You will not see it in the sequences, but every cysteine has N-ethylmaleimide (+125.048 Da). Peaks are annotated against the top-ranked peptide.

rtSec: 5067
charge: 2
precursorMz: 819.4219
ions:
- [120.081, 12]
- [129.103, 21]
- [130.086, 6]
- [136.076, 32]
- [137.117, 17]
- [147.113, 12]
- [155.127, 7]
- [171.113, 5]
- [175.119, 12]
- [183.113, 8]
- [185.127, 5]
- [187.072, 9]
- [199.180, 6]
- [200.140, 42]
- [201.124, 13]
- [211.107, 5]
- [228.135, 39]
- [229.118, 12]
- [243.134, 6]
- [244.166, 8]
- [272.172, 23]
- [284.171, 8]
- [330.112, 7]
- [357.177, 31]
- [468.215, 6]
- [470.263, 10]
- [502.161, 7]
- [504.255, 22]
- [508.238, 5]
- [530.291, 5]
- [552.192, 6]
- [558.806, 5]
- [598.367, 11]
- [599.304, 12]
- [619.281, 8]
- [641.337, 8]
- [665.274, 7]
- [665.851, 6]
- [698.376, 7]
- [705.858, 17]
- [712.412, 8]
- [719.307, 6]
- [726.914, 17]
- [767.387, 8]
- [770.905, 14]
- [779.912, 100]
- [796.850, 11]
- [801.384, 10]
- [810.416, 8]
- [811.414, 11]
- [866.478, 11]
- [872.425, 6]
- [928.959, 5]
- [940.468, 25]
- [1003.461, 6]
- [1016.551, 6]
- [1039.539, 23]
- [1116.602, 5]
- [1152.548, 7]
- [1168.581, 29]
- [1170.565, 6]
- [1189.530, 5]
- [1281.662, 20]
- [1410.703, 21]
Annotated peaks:
ion	m/z
y1	175.119
a2	200.140
int EV-CO	201.124
b2-NH3	211.107
b2	228.135
int EV	229.118
int IE	243.134
y2	272.172
b3	357.177
b4	470.263
y5	598.367
b5	599.304
y10++	641.337
b6	698.376
y11++	705.858
y6	712.412
prec-H2O++	810.416
y7	940.468
y8	1039.539
y9	1168.581
y10	1281.662
y11	1410.703
Top hit: NIELEVCNPTKPR
Chance of being right: 99%
Chemical formula: C70H116N20O23S; Calculated mass: 1636.8243 Da; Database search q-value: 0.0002; Protein match: Ribosome biogenesis protein NOP53 (CG1785, Q9W3C2); Protein's organism: Drosophila melanogaster

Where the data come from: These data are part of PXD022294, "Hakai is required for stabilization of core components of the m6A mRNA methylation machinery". Sample species: Drosophila melanogaster. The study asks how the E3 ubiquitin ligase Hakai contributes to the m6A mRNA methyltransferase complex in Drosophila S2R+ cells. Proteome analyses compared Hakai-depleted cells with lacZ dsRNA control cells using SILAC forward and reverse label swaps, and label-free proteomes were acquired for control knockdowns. Sample details: strain: S2R+; material: cells; silac mix: Hakai knockdown (heavy) vs lacZ control knockdown (light), forward. Protease: trypsin. MS instrument: Q Exactive Plus | fragmentation: HCD.